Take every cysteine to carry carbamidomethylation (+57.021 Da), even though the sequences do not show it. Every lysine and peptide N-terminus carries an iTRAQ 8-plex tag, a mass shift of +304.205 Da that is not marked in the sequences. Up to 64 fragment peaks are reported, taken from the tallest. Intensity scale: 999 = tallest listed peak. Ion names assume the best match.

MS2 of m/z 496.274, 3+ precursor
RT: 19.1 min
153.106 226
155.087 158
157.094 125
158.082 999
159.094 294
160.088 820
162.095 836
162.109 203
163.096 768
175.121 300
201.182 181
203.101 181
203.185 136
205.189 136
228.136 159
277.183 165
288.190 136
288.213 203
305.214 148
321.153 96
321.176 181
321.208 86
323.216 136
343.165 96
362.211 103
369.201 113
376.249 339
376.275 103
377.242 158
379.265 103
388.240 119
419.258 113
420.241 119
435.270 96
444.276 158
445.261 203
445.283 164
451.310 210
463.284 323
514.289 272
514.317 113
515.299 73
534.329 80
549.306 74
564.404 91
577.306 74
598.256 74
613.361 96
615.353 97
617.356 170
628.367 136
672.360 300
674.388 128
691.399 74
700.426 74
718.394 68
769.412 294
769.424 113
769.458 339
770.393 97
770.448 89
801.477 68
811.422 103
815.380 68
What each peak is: y1 = 175.121, whole tag = 305.214, b1 = 376.249, b2 = 463.284, y4 = 514.289, y5 = 615.353, b4 = 617.356, y6 = 672.360, b5 = 718.394, y7 = 769.424
Proposed peptides:
#1 ASPGTPGTPELR: 0.99
Chemical formula: C57[13C]7H107N18[15N]O21
Explained intensity: 17%
Backbone bonds with an ion: 8 of 11
Organism: Felis catus
Precursor neutral mass: 1485.800 Da
Residues the ladder does not order: P3-G4, P9-L11

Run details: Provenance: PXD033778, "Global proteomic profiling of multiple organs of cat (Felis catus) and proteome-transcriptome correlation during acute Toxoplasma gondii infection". The specimen is from Felis catus. The sample: time: 7 days post-infection. The sample was digested using trypsin. Analysis was carried out on TripleTOF 5600.